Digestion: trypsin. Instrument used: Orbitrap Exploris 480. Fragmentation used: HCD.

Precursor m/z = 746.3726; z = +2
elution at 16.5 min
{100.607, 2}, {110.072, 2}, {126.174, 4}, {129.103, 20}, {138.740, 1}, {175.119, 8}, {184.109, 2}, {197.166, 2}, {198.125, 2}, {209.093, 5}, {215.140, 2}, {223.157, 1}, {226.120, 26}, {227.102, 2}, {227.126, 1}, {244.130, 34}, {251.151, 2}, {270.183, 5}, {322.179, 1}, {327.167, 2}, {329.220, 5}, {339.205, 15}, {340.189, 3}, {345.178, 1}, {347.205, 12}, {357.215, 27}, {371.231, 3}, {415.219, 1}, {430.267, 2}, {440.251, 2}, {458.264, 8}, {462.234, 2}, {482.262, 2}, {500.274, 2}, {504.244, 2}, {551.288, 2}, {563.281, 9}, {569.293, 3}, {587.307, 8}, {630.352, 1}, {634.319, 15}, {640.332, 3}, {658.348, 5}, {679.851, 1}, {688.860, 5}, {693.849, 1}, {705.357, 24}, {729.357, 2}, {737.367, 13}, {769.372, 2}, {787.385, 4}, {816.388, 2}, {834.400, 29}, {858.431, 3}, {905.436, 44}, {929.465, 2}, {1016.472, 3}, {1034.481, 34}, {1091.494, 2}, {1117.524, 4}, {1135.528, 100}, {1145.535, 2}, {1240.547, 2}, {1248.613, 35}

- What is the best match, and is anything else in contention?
  DKITEAEAATDTAR
Certainty: 99%

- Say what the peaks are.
  175.119 y1, 215.140 int IT, 226.120 b2-H2O, 227.102 b2-NH3, 244.130 b2, 329.220 a3, 339.205 b3-H2O, 340.189 b3-NH3, 347.205 y3, 357.215 b3, 415.219 int ITEA, 430.267 a4, 440.251 b4-H2O, 458.264 b4, 462.234 y4, 563.281 y5, 569.293 b5-H2O, 587.307 b5, 630.352 a6, 634.319 y6, 640.332 b6-H2O, 658.348 b6, 679.851 y13-H2O++, 688.860 y13++, 705.357 y7, 737.367 parent-H2O++, 769.372 b7-H2O, 787.385 b7, 816.388 y8-H2O, 834.400 y8, 858.431 b8, 905.436 y9, 929.465 b9, 1016.472 y10-H2O, 1034.481 y10, 1117.524 y11-H2O, 1135.528 y11, 1145.535 b11, 1248.613 y12

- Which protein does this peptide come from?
  Methyl-accepting chemotaxis protein (C3Y92_00165, A0A4P6HIY5, Solidesulfovibrio carbinolicus), residues 351 to 364.

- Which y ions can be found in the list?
  y1, y3, y4, y5, y6, y7, y8, y9, y10, y11, y12 and y13.

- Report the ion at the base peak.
  The annotation at m/z 1135.528 is y11, which stands for the last 11 residues (TEAEAATDTAR), charge 1+.